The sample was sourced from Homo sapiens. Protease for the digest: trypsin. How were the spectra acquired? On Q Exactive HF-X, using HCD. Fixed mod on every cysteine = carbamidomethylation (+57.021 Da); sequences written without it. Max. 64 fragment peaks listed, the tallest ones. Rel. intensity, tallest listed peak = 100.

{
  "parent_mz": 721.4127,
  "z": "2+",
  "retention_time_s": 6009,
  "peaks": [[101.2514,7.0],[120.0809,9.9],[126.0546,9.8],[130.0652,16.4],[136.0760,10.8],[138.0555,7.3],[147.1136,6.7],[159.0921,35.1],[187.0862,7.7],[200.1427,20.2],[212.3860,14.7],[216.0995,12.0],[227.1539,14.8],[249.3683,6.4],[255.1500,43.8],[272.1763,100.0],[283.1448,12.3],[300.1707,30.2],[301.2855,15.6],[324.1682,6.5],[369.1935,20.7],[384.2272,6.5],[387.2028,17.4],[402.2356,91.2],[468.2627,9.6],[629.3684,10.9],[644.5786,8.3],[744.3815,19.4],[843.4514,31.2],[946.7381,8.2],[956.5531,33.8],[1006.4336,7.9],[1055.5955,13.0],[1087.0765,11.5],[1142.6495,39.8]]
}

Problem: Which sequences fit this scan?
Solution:
  WLSVLVDNLPGTK (99%)

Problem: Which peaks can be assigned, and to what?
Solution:
272.1763 a2
402.2356 y4
1142.6495 y11
159.0921 W immonium
956.5531 y9
843.4514 y8
300.1707 b2
369.1935 b3-H2O
744.3815 y7
387.2028 b3
1055.5955 y10
629.3684 y6
468.2627 b4-H2O
147.1136 y1
384.2272 y4-H2O

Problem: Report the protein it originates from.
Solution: Tumor necrosis factor receptor superfamily member 11B (TNFRSF11B, O00300), residues 219 to 231.

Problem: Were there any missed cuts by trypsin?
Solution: No, none.